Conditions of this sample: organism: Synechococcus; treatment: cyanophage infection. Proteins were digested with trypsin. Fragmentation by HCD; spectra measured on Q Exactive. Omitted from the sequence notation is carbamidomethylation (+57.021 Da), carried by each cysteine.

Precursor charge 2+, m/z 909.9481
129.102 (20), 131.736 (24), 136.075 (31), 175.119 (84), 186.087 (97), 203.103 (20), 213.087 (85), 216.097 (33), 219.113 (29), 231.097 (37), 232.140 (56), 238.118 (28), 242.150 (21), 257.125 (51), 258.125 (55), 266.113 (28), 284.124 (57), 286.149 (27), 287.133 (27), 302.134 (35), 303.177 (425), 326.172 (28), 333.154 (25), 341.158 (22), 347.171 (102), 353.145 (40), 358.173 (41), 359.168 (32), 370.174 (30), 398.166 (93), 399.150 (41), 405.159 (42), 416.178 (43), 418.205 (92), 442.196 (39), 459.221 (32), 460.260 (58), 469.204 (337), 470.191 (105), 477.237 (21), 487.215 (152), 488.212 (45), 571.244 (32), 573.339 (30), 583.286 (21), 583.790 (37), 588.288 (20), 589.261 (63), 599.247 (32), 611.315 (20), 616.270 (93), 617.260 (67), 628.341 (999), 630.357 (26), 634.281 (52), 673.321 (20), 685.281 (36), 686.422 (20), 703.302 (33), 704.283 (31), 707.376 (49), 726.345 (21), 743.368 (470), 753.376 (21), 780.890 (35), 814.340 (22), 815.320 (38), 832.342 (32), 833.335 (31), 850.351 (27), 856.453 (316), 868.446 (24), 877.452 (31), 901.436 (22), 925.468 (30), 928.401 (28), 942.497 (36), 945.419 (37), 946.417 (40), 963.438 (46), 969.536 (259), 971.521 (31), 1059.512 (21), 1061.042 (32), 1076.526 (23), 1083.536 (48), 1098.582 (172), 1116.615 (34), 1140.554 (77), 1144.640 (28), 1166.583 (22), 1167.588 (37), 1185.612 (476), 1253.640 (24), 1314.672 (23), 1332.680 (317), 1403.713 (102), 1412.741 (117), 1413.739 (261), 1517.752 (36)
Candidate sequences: {"ETANAFSELIDPLDQR": 0.90, "ETANAFSELIDPIDQR": 0.10}
Modified residues: none; Chemical formula: C78H123N21O29; Precursor error: +1.1 ppm; Order taken from the database: E1-T2, P12-L13
Annotated peaks, assuming the first: y1 = 175.119, int AN = 186.087, a2 = 203.103, b2-H2O = 213.087, int AF = 219.113, b2 = 231.097, int ANA = 257.125, b3-H2O = 284.124, y2-NH3 = 286.149, int TAN = 287.133, b3 = 302.134, y2 = 303.177, int IDP = 326.172, int NAF = 333.154, int TANA = 358.173, b4-H2O = 398.166, b4-NH3 = 399.150, b4 = 416.178, y3 = 418.205, a5 = 459.221, b5-H2O = 469.204, b5-NH3 = 470.191, int FSEL = 477.237, b5 = 487.215, y5-NH3 = 611.315, b6-H2O = 616.270, b6-NH3 = 617.260, y5 = 628.341, b6 = 634.281, b7-H2O = 703.302, b7-NH3 = 704.283, y6-NH3 = 726.345, y6 = 743.368, b8-H2O = 832.342, b8-NH3 = 833.335, b8 = 850.351, y7 = 856.453, precursor-NH3++ = 901.436, b9-NH3 = 946.417, b9 = 963.438, y8 = 969.536, b10 = 1076.526, y9 = 1098.582, y10 = 1185.612, y11-H2O = 1314.672, y11 = 1332.680, y12 = 1403.713, y13 = 1517.752